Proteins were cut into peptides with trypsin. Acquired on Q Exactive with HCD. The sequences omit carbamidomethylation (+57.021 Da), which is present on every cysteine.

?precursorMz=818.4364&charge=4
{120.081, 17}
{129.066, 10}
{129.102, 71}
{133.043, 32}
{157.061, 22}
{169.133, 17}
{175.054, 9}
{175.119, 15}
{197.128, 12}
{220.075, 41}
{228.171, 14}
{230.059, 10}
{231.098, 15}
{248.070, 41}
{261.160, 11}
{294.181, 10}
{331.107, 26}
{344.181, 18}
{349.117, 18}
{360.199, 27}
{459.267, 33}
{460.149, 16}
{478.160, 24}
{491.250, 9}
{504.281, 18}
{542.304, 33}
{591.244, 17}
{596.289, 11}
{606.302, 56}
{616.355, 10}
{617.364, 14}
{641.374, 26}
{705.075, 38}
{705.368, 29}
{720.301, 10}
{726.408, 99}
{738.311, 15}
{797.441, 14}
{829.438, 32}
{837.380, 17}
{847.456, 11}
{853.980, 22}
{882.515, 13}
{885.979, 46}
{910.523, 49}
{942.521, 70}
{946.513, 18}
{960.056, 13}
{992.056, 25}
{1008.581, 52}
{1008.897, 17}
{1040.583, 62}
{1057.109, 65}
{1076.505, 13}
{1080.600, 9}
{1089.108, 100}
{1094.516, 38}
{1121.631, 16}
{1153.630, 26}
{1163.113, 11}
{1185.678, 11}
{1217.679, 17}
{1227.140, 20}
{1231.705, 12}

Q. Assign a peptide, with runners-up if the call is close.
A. CSTELFVKEPPVLITRPLEDQLVM(+15.99)VGQR, 99%

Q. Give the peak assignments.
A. y1 at 175.119; y3 at 360.199; y4 at 459.267; y5 at 606.302; y6 at 705.368; y8 at 946.513; y14^2 at 829.438; y15^2 at 885.979; y16^2 at 942.521; y17^2 at 992.056; y18^2 at 1040.583; y19^2 at 1089.108; y19^3 at 726.408; y20^2 at 1153.630; y21^2 at 1217.679; b2 at 248.070; b3 at 349.117; b4 at 478.160; b5 at 591.244; b6 at 738.311; b7 at 837.380; b9 at 1094.516; b10^2 at 596.289; b20^2 at 1163.113; b21^2 at 1227.140; y5-64 at 542.304; y6-64 at 641.374; y8-64 at 882.515; y14-64^2 at 797.441; y15-64^2 at 853.980; y16-64^2 at 910.523; y17-64^2 at 960.056; y18-64^2 at 1008.581; y19-64^2 at 1057.109; y19-17^2 at 1080.600; y20-64^2 at 1121.631; y21-64^2 at 1185.678; b2-18 at 230.059; b3-18 at 331.107; b4-18 at 460.149; b6-18 at 720.301; b9-18 at 1076.505; a1 at 133.043; a2 at 220.075; int. PV-28 at 169.133; int. PV at 197.128; int. VK at 228.171; int. TE at 231.098; int. LF at 261.160; int. PPV at 294.181; int. TEL at 344.181; int. TELF at 491.250; int. FVKE at 504.281; F immonium at 120.081

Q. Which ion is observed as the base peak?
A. Identity of m/z 1089.108: y19^2 - the last 19 residues (PPVLITRPLEDQLVMVGQR), charge 2+.